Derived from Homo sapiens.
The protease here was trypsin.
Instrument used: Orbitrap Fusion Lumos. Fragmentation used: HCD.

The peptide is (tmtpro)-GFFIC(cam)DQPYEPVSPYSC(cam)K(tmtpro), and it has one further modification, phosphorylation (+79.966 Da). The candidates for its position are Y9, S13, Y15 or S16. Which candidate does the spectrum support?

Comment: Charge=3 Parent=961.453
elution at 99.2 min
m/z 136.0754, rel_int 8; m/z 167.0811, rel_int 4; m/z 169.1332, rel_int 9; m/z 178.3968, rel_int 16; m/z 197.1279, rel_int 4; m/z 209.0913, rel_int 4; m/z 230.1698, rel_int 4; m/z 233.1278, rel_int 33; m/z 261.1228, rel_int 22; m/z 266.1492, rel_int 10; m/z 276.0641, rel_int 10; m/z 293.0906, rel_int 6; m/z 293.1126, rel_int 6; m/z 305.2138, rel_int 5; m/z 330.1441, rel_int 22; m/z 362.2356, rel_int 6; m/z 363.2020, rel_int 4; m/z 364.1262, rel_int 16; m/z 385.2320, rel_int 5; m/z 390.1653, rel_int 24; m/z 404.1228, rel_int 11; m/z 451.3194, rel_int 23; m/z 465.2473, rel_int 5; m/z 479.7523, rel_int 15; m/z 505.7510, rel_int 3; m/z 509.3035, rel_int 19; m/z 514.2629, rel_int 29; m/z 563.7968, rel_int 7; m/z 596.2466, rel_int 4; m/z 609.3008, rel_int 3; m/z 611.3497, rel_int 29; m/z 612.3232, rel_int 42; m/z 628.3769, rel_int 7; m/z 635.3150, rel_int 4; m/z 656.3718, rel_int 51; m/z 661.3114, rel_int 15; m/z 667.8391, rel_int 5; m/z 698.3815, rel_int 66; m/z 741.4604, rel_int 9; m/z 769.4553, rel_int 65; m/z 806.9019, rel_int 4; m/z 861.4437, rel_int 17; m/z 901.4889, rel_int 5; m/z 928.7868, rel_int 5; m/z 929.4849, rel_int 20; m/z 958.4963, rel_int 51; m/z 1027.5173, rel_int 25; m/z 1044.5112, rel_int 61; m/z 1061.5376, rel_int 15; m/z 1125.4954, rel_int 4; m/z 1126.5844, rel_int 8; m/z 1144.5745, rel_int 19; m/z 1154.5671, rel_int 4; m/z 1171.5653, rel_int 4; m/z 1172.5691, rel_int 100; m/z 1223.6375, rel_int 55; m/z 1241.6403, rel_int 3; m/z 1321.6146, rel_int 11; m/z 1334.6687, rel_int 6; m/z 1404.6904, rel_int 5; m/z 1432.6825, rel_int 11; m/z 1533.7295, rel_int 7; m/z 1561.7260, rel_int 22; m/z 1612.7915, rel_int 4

A fit to y5(2+) at 479.7523, y4 at 861.4437 and y5 at 958.4963 is obtained with S13 and not with Y15. The modification must be on S13, not on S16, to fit y3 at 698.3815, y4 at 861.4437 and y5 at 958.4963. Modification at S13 explains y8(2+) at 661.3114, y8 at 1321.6146 and b10 at 1561.7260; modification at Y9 does not. The peptide is (tmtpro)-GFFIC(cam)DQPYEPVS(ph)PYSC(cam)K(tmtpro), with the modification on S13.

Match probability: 99%
Identified fragments: {"136.08": "Y immonium", "169.13": "int(PV-CO)", "197.13": "int(PV)", "233.13": "int(PY-CO)", "261.12": "int(PY)", "276.06": "int(C(cam)D)", "293.11": "int(YE)", "305.21": "intact tag", "362.24": "b1", "364.13": "int(PVS(ph))", "390.17": "int(PYE)", "404.12": "int(C(cam)DQ)", "451.32": "y1", "479.75": "y5(2+)", "509.30": "b2", "514.26": "y6-H3PO4(2+)", "563.80": "y7-H3PO4(2+)", "611.35": "y2", "612.32": "y8-H3PO4(2+)", "628.38": "a3", "656.37": "b3", "661.31": "y8(2+)", "698.38": "y3", "741.46": "a4", "769.46": "b4", "806.90": "y11-H3PO4(2+)", "861.44": "y4", "901.49": "a5", "928.79": "precursor-H3PO4(3+)", "929.48": "b5", "958.50": "y5", "1027.52": "y6-H3PO4", "1044.51": "b6", "1125.50": "y6", "1126.58": "y7-H3PO4", "1144.57": "a7", "1154.57": "b7-H2O", "1172.57": "b7", "1223.64": "y8-H3PO4", "1321.61": "y8", "1404.69": "a9", "1432.68": "b9", "1533.73": "a10", "1561.73": "b10", "1612.79": "y11-H3PO4"}